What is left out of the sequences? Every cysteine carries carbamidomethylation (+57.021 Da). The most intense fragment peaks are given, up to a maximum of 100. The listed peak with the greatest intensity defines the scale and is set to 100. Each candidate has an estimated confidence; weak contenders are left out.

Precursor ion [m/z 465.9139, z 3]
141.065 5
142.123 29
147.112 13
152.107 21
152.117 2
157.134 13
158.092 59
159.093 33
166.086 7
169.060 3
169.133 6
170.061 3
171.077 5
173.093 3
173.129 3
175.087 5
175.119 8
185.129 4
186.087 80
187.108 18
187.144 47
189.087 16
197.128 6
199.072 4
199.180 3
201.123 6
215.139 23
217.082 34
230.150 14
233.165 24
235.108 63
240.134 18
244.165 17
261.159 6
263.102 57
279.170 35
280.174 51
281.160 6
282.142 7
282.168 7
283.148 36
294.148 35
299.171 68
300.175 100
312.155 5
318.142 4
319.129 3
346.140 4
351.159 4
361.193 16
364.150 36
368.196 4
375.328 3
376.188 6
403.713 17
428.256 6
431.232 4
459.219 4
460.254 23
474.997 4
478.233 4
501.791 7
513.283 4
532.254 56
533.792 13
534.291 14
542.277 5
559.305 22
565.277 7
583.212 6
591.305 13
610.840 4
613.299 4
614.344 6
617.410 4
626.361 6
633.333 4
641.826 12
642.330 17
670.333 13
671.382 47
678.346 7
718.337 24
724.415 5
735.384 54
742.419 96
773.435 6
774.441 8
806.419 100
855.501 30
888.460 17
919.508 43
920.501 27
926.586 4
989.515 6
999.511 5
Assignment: LTDFLAGIRDM[Oxidation]K
Certainty: 0.99
Modified residues: oxidation on M11 | Precursor mass error: -2.1 ppm | Bonds covered: 9 of 11 | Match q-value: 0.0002 | Protein: Small ribosomal subunit protein uS2 (rpsB, Q6MGY6) | Location: 144-155 | Taxon: Bdellovibrio bacteriovorus | Stretches of unproven order: G7-I8, R9-D10
Annotation:
147.11,y1
294.15,y2
565.28,y4
735.38,y6
368.20,y6(2+)
806.42,y7
403.71,y7(2+)
919.51,y8
460.25,y8(2+)
533.79,y9(2+)
591.31,y10(2+)
641.83,y11(2+)
215.14,b2
230.15,y2-CH4SO
671.38,y6-CH4SO
742.42,y7-CH4SO
855.50,y8-CH4SO
428.26,y8-CH4SO(2+)
501.79,y9-CH4SO(2+)
559.31,y10-CH4SO(2+)
197.13,b2-H2O
312.16,b3-H2O
459.22,b4-H2O
187.14,a2
346.14,TDF-H2O internal
364.15,TDF internal
376.19,DFL internal
532.25,IRDM[Oxidation] internal
534.29,y9(2+) M+1
642.33,y11(2+) M+1

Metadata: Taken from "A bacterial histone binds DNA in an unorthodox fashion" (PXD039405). The sample: organism: Bdellovibrio bacteriovorus; material: cells; extract: whole cell extract; method: Q Exactive, HCD, 120 min gradient. The digesting enzyme was trypsin. Fragment ions were generated by HCD.